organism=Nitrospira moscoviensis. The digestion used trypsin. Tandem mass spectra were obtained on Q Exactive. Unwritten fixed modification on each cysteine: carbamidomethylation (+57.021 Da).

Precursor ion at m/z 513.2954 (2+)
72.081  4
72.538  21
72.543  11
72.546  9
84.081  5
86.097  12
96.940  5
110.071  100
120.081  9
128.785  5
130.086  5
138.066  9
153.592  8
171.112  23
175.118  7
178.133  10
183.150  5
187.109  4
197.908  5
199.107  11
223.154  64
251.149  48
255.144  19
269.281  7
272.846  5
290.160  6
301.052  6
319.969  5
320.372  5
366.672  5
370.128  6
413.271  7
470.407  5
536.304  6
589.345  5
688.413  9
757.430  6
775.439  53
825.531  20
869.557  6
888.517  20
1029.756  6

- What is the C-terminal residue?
  Arginine (R)

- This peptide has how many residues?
  9 residues.

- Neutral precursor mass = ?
  Evaluating 2 × (m/z − 1.00728) gives 1024.576 Da.

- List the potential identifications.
  HLSVVFAPR (near certain)

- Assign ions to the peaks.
    175.118 y1
  589.345 y5
  688.413 y6
  775.439 y7
  888.517 y8
  251.149 b2
  255.144 y2-NH3
  757.430 y7-H2O
  223.154 a2
  187.109 internal-SV
  72.081 imm(V)
  86.097 imm(L/I)
  110.071 imm(H)
  120.081 imm(F)

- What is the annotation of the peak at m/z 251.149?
  That's b2 at m/z 251.149, in other words the first 2 residues (HL), charge 1+.